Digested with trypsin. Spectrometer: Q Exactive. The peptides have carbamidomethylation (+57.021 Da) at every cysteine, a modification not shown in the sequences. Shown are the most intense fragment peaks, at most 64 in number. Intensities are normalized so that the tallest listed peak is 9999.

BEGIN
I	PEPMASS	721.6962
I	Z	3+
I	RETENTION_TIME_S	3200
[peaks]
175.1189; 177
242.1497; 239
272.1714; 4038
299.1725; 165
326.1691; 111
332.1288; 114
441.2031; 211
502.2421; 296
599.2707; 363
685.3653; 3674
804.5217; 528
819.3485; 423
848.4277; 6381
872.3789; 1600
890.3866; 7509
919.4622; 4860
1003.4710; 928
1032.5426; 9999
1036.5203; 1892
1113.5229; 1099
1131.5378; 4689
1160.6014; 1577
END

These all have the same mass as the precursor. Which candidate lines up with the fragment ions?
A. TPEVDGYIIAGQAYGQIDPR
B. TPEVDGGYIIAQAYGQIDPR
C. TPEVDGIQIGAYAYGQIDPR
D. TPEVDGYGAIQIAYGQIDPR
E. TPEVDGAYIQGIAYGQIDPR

Best fit: D
The counts of b and y ions that match are 6 for A, 7 for B, 6 for C, 12 for D and 8 for E.

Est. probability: 0.99
Matched peaks: 1032.5426 (y9) | 890.3866 (b9) | 848.4277 (y7) | 919.4622 (y8) | 1131.5378 (b11) | 272.1714 (y2) | 685.3653 (y6) | 872.3789 (b9-18) | 1160.6014 (y10) | 1113.5229 (b11-18) | 1003.4710 (b10) | 819.3485 (b8) | 599.2707 (b6) | 242.1497 (int. IQ) | 175.1189 (y1) | 299.1725 (int. GQI) | 326.1691 (int. PEV)